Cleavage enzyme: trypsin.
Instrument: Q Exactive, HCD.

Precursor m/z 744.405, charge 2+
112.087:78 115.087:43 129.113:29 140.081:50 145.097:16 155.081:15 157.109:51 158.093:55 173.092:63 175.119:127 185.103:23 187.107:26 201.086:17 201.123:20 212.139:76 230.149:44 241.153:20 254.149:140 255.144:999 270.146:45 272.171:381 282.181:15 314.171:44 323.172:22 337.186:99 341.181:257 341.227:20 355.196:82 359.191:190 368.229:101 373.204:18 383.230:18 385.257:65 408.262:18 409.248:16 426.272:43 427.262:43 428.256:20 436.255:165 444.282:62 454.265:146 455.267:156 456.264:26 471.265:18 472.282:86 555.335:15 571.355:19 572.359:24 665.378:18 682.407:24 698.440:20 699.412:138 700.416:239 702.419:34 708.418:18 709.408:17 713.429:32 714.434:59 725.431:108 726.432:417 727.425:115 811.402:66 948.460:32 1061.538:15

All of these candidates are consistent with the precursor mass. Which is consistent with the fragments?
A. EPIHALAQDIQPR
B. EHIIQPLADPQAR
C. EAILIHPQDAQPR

C, namely EAILIHPQDAQPR.

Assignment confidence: 0.98
Labelled peaks:
175.119	y1
272.171	y2
471.265	y4
811.402	y7
948.460	y8
1061.538	y9
201.086	b2
314.171	b3
157.109	y1-H2O
158.093	y1-NH3
255.144	y2-NH3
409.248	b4-H2O
173.092	a2
112.087	R-NH3 immonium
129.113	R immonium